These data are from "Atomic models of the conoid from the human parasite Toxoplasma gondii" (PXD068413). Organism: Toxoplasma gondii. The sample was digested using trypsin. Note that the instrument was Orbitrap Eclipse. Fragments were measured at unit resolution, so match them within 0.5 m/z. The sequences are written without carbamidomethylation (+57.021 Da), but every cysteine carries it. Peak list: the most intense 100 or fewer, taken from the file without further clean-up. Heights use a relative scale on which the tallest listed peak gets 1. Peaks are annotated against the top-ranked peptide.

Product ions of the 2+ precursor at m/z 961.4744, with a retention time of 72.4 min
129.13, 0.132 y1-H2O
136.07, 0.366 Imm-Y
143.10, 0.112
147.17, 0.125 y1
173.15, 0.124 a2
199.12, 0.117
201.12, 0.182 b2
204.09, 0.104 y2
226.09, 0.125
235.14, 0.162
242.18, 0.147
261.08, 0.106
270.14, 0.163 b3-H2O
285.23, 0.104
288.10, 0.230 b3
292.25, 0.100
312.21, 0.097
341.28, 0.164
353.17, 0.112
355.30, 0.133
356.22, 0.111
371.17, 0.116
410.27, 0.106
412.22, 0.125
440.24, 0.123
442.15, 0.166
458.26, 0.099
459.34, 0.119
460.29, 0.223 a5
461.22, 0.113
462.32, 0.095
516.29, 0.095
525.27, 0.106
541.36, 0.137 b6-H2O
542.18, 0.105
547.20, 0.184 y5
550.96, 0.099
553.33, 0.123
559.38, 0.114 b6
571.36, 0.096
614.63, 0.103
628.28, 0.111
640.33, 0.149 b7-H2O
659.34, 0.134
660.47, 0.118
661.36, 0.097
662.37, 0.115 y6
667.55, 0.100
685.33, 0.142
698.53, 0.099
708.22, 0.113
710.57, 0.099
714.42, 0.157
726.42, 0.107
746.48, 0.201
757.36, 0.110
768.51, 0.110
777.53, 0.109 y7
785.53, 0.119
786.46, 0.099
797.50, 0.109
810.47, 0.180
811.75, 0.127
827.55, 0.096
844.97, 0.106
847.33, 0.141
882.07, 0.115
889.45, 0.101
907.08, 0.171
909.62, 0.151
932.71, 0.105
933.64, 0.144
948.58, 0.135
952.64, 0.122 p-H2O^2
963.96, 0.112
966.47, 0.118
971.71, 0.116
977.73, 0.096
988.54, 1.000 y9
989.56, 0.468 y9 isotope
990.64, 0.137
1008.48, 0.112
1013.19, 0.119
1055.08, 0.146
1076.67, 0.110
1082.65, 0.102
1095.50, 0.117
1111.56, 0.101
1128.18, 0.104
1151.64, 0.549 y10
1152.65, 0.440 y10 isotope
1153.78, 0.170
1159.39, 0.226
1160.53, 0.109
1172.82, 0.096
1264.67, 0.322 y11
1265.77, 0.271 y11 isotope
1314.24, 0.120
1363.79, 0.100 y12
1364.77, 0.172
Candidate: AESISAVLYPNDN(deam)TLEGK [90%]; AESISAVLYPN(deam)DNTLEGK [10%]
The peaks do not settle the modification site.
Formula: C83H132N20O32 | Calculated mass: 1920.9317 Da | Precursor error: +1.3 ppm | Bond coverage: 11 of 17 | Observed mass: 1920.934 Da